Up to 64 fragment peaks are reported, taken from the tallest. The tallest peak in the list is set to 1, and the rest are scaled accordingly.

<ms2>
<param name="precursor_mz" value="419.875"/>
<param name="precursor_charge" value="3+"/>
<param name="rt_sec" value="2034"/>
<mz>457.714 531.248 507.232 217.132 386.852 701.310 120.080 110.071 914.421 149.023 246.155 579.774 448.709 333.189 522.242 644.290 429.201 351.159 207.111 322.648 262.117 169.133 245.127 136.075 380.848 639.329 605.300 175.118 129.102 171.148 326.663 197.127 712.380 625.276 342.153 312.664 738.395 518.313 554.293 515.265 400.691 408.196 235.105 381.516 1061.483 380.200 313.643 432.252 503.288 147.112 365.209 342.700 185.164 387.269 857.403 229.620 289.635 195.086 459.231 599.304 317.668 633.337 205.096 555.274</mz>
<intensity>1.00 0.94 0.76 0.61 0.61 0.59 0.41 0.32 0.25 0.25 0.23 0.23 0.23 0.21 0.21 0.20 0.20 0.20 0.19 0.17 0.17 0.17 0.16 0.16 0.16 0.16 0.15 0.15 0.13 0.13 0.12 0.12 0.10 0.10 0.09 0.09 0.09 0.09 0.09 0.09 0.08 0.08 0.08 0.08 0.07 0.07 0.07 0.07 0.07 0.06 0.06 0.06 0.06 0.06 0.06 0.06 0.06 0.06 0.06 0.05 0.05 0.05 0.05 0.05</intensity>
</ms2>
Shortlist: {"VPFGGVGHSGMGR": 0.99}
Elemental formula: C54H84N18O15S | Theoretical neutral mass: 1256.6084 Da | From protein: Aldehyde dehydrogenase family 3 member B2 (ALDH3B2, P48448) | Location: 319-331 | Taxon: Homo sapiens | Measured neutral mass: 1256.603 Da | Stretches of unproven order: S9-G12
Assignments: Imm-H (110.071); Imm-F (120.080); a2 (169.133); y1 (175.118); internal GH (195.086); b2 (197.127); internal FG (205.096); internal PF-CO (217.132); internal PF (245.127); internal FGG (262.117); y6-H2O²⁺ (313.643); y6²⁺ (322.648); y7-H2O²⁺ (342.153); y7²⁺ (351.159); y12³⁺ (386.852); y8²⁺ (400.691); y9²⁺ (429.201); y10-H2O²⁺ (448.709); y10²⁺ (457.714); y5 (507.232); y11-H2O²⁺ (522.242); y11²⁺ (531.248); y12²⁺ (579.774); y6 (644.290); y7 (701.310); y9 (857.403); y10 (914.421); y11 (1061.483)

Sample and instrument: The origin of the sample is Homo sapiens. These are HCD spectra.